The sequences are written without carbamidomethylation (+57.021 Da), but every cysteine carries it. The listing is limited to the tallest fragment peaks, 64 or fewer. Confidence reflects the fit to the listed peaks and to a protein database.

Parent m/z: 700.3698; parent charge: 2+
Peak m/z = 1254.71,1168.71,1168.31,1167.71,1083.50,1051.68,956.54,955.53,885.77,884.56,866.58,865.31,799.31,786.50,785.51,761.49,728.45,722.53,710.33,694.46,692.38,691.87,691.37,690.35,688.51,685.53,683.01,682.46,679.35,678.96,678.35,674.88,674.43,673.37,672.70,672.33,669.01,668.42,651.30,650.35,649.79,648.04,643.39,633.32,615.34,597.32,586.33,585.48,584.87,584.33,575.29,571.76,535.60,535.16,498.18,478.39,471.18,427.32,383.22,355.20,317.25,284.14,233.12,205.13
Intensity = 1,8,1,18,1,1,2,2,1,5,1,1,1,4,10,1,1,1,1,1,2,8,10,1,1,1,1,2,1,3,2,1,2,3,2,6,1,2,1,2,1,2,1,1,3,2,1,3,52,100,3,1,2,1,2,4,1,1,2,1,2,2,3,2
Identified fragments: 317.25: y3 +GLK; 672.33: y6 +HFA; 785.51: y7 +I; 884.56: y8 +V; 955.53: y9 +A; 478.39: y9^2; 1167.71: y11 +PD; 584.33: y11^2; 233.12: b2 +TM; 615.34: b6; 498.18: b5-H2O; 597.32: b6-H2O; 205.13: a2; 691.37: precursor-H2O^2; 786.50: y7 M+1
Peptide matches:
* TMPDAVIHFAGLK (0.99)
PTMs: none; Mass error: -5.6 ppm; Bonds covered: 6 of 12; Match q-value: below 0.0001; From protein: UDP-glucose 4-epimerase (AB1Y20_008199, A0AB34IWI2); Residues: 76-88; Organism: Prymnesium parvum; Precursor neutral mass: 1398.725 Da; Order taken from the database: T1-M2, P3-D4, H8-A10, G11-K13

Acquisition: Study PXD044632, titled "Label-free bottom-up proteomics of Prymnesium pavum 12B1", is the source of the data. The biological source of the sample is Prymnesium parvum. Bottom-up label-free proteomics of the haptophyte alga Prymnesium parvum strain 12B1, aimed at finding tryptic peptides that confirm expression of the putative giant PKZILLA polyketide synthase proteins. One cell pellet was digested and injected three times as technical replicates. The sample: strain: 12B1; material: lyophilized cell pellet; extract: tryptic peptides (urea/SDS lysate). Digested with trypsin. Fragment spectra were generated by CID and measured on Orbitrap Fusion. Fragment tolerance: 0.5 m/z.